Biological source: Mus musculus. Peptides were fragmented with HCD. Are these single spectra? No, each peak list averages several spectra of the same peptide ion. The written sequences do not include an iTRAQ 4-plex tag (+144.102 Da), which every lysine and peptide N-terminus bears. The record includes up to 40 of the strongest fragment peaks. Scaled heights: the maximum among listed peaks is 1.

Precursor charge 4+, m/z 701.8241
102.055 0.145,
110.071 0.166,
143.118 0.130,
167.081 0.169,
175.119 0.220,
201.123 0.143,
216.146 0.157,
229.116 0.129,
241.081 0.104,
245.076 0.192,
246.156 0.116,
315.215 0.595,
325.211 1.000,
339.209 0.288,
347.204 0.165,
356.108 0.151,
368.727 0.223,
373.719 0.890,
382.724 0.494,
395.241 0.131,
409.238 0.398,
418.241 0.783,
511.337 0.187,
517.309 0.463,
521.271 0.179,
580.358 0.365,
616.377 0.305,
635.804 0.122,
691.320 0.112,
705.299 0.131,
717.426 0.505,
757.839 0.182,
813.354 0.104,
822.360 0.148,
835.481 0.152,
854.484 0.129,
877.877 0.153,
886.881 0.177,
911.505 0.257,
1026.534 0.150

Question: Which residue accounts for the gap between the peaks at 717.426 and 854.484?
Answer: It works out to 137.058, which fits histidine (H) (residue mass 137.059).

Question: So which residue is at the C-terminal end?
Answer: That is arginine (R).

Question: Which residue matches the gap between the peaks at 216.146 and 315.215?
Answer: Gap 99.069: valine (V), residue mass 99.068.

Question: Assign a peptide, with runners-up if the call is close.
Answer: AVPVS(+79.97)PSAVEEDEDEDGHTVVATAR
Estimated probability: 98%
Other candidates: none found

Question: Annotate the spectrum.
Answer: {"418.241": "y4", "315.215": "b2", "717.426": "y7", "517.309": "y5", "580.358": "b5-H3PO4", "616.377": "y6", "911.505": "y9", "175.119": "y1", "245.076": "int(ED)", "511.337": "b4", "757.839": "y14(2+)", "886.881": "y16(2+)", "110.071": "imm(H)", "347.204": "y3", "216.146": "b1", "877.877": "y16-H2O(2+)", "835.481": "b8-H3PO4", "1026.534": "y10", "822.360": "y15(2+)", "102.055": "imm(E)", "201.123": "int(TV)", "229.116": "int(VE)", "854.484": "y8", "635.804": "y12(2+)", "246.156": "y2", "691.320": "y13-H2O(2+)", "813.354": "y15-H2O(2+)"}